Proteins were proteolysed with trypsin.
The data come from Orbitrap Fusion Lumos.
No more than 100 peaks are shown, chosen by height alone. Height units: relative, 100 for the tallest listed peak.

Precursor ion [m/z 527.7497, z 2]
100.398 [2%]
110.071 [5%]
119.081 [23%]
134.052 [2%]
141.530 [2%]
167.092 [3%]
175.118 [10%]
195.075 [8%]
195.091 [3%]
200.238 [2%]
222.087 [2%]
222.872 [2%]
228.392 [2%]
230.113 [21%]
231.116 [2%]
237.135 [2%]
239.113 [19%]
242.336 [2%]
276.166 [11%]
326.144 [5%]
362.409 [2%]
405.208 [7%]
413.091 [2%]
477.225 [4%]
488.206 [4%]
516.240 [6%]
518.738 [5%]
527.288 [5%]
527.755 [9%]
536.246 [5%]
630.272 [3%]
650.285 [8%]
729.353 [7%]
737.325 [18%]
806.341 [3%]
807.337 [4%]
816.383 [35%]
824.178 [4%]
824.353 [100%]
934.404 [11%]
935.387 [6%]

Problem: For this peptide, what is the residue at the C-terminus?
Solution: The residue is arginine (R).

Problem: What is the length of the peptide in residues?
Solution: It has 9 residues.

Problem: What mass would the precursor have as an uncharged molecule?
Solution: The neutral mass is 1053.485 Da, from (m/z − 1.00728) × 2.

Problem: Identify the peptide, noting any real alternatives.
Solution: THSVNPEDR
Conf.: 0.99

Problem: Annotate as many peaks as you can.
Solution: {"110.071": "immonium H", "175.118": "y1+", "239.113": "b2+", "326.144": "b3+", "477.225": "y8++", "516.240": "y4+", "518.738": "prec-H2O++", "729.353": "y6+", "816.383": "y7+"}

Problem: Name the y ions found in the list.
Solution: y1, y4, y6, y7 and y8.

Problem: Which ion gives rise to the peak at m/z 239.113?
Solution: At m/z 239.113: b2+, corresponding to the first 2 residues (TH), charge 1+.